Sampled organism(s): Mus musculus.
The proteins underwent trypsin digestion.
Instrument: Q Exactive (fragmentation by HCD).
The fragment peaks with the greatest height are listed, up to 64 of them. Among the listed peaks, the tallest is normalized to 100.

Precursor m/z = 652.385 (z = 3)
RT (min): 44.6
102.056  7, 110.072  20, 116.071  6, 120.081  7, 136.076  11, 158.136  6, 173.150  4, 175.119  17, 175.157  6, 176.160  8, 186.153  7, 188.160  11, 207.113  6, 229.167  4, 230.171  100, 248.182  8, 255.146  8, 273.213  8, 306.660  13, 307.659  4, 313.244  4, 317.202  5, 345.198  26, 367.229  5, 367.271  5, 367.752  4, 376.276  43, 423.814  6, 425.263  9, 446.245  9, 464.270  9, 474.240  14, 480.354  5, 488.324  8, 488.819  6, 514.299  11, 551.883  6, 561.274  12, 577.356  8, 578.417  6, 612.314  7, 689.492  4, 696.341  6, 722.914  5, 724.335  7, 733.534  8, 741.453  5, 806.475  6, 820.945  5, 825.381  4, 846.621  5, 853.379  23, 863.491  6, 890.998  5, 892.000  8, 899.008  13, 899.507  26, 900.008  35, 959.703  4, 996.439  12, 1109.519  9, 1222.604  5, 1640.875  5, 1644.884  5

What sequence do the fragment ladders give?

The 3+ precursor at m/z 652.385 corresponds to a neutral mass of 1954.133 Da.

Here is the y series, read from the C-terminus and starting from water plus a proton (19.018):
y1 376.276: +357.258 = K(+229.16)
y2 733.534: +357.258 = K(+229.16)
y3 846.621: +113.087 = L/I
y4 959.703: +113.082 = L/I
Delta (MH+ - last y): 995.44 = unidentified residues

b series, reading in from the N-terminus, initial value a proton (1.007):
b1 345.198: +344.191 = D with the terminal +229.16
b2 474.240: +129.042 = E
b3 561.274: +87.034 = S
b4 724.335: +163.061 = Y
b5 853.379: +129.044 = E
b6 996.439: +143.060 = E(+14.02)
b7 1109.519: +113.080 = L/I
b8 1222.604: +113.085 = L/I
What remains between the final b ion and the whole peptide (MH+, less water)? 714.53 = maybe K(+229.16) + K(+229.16)

We match the spectrum to [TMT6plex]-DESYEE[Methyl]LLK[TMT6plex]K[TMT6plex], calculated mass 1954.123 Da. The ladders do not distinguish L from I.

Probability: 0.90
Peak identities:
- 376.276: y1
- 733.534: y2
- 367.271: y2(2+)
- 846.621: y3
- 423.814: y3(2+)
- 959.703: y4
- 480.354: y4(2+)
- 551.883: y5(2+)
- 741.453: y8(2+)
- 345.198: b1
- 474.240: b2
- 561.274: b3
- 724.335: b4
- 853.379: b5
- 996.439: b6
- 1109.519: b7
- 1222.604: b8
- 317.202: a1
- 446.245: a2
- 696.341: a4
- 825.381: a5
- 102.056: imm(E)
- 136.076: imm(Y)
- 230.171: cleaved tag